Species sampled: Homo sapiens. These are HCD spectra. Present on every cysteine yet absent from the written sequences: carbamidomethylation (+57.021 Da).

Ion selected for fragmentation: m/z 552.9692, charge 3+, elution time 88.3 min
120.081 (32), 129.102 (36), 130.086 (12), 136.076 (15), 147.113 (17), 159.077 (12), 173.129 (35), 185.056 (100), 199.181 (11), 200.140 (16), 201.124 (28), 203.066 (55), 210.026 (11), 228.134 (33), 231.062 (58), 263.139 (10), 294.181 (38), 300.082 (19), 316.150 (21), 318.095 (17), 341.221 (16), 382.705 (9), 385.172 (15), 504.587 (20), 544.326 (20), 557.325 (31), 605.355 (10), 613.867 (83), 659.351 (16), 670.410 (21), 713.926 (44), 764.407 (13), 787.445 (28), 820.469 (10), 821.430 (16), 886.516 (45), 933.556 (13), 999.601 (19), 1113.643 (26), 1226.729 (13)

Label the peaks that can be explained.
147.113,y(1) +K
294.181,y(2) +F
544.326,y(4) +HI
659.351,y(5) +D
787.445,y(6) +K
886.516,y(7) +V
999.601,y(8) +I
1113.643,y(9) +N
557.325,y(9)++
1226.729,y(10) +L
613.867,y(10)++
670.410,y(11)++ +I
713.926,y(12)++ +S
231.062,b(2) +DD
318.095,b(3) +S
129.102,y(1)-H2O
130.086,y(1)-NH3
605.355,y(10)-NH3++
300.082,b(3)-H2O
203.066,a(2)
173.129,int. SI-CO
200.140,int. LN-CO
201.124,int. SI
228.134,int. LN
316.150,int. DSI
341.221,int. ILN
120.081,immonium F

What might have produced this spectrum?
DDSILNIVKDHIFK
Reliability: very strong, 99%

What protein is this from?
Cytokine receptor-like factor 3 (CRLF3, Q8IUI8), residues 160 to 173.

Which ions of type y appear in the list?
y1, y2, y4, y5, y6, y7, y8, y9, y10, y11 and y12.

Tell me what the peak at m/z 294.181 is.
The m/z 294.181 peak is y(2), meaning the last 2 residues (FK), charge 1+.

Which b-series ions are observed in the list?
b2 and b3.